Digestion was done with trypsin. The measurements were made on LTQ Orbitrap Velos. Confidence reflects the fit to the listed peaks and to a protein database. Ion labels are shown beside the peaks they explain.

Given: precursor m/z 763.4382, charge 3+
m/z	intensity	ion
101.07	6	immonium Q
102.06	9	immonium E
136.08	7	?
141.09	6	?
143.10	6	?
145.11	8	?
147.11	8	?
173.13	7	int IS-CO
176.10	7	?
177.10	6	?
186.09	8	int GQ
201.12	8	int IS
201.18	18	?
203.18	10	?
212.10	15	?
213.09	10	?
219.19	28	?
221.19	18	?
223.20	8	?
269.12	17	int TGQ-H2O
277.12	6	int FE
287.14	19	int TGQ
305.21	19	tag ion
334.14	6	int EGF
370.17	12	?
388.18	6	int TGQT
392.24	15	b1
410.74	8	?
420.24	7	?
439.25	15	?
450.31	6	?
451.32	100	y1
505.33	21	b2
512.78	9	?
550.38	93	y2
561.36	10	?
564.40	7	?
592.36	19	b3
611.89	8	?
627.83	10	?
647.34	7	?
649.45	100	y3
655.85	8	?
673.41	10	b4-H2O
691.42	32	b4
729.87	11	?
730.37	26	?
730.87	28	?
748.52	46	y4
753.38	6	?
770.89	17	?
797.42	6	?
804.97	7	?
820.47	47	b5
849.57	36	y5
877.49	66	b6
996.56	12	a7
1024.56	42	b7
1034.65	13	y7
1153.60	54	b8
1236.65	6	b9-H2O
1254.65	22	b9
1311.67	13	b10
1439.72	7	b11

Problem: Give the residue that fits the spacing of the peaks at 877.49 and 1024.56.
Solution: Between the peaks lies a gap of 147.07, matching phenylalanine (F), for which the residue mass is 147.07.

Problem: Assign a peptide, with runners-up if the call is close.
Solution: [+304.2054]-SISVEGFETGQTVVVK[+304.2054] 99%

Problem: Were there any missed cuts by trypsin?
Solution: It has none.